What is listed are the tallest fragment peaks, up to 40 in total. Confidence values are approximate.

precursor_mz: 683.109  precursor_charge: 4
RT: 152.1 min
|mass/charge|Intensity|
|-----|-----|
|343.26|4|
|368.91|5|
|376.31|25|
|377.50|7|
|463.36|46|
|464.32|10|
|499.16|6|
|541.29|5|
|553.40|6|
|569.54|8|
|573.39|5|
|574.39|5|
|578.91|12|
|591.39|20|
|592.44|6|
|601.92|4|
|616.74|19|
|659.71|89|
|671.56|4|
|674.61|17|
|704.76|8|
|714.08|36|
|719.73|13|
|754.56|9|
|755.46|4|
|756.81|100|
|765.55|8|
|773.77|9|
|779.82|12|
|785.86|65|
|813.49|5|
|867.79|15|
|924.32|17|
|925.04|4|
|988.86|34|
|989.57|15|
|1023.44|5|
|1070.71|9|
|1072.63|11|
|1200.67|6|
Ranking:
- (+229.16)-MLDENHHLIQC(+57.02)ILEYQSK(+229.16)	99%
Calculated mass: 2728.4082 Da
Intensity explained: 78%
Cleavages seen: 7 of 17
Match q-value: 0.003
Protein's organism: Homo sapiens
Peak identities: 376.31 y1, 463.36 y2, 591.39 y3, 754.56 y4, 499.16 y6++, 671.56 y14+++, 867.79 b12++, 578.91 b12+++, 924.32 b13++, 616.74 b13+++, 988.86 b14++, 659.71 b14+++, 714.08 b15+++, 756.81 b16+++, 785.86 b17+++, 573.39 y3-H2O, 574.39 y3-NH3, 377.50 y1 isotope, 464.32 y2 isotope, 592.44 y3 isotope, 755.46 y4 isotope

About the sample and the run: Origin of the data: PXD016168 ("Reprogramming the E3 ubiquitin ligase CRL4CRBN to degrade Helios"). This sample is of Homo sapiens origin. The protease here was trypsin. Acquisition: CID on Orbitrap Fusion Lumos. Fragments were measured at unit resolution, so match them within 0.5 m/z.